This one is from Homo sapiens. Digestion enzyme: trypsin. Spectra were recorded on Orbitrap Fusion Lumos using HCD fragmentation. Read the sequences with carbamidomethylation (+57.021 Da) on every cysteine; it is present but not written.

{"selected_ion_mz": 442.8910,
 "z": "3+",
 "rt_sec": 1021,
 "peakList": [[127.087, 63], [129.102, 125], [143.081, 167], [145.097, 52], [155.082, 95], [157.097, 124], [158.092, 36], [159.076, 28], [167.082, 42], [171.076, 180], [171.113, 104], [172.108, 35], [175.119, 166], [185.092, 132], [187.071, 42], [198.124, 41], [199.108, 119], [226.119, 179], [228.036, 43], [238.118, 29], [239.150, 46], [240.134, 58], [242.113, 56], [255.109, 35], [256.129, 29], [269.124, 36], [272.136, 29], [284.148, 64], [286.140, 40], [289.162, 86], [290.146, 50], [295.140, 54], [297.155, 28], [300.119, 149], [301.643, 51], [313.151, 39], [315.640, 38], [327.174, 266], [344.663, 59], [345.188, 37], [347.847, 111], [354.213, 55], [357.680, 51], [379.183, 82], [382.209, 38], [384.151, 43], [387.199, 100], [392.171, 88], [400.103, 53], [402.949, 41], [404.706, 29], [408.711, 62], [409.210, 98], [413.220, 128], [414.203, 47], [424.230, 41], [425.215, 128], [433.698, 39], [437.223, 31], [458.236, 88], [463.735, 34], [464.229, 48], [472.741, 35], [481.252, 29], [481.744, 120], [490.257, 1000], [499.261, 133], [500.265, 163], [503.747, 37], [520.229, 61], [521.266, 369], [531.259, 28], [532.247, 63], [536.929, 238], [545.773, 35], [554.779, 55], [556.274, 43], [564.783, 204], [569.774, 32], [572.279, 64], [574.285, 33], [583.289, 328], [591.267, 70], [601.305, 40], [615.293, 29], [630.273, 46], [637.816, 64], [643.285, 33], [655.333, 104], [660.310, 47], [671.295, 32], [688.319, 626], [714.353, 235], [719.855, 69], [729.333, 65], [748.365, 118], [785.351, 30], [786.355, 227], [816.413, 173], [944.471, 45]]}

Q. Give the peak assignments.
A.
175.12	y1 +R
392.17	y3 +GC
520.23	y4 +Q
591.27	y5 +A
688.32	y6 +P
344.66	y6(2+)
816.41	y7 +K
408.71	y7(2+)
944.47	y8 +Q
472.74	y8(2+)
521.27	y9(2+) +P
347.85	y9(3+)
564.78	y10(2+) +S
409.21	y11(3+) +P
199.11	b2 +TP
286.14	b3 +S
158.09	y1-17
671.30	y6-17
464.23	y8-17(2+)
556.27	y10-17(2+)
171.11	a2
295.14	internal SPQ-18
297.16	internal PAQ
313.15	internal SPQ
354.21	internal PQK

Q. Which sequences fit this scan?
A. TPSPQKPAQGCR 0.99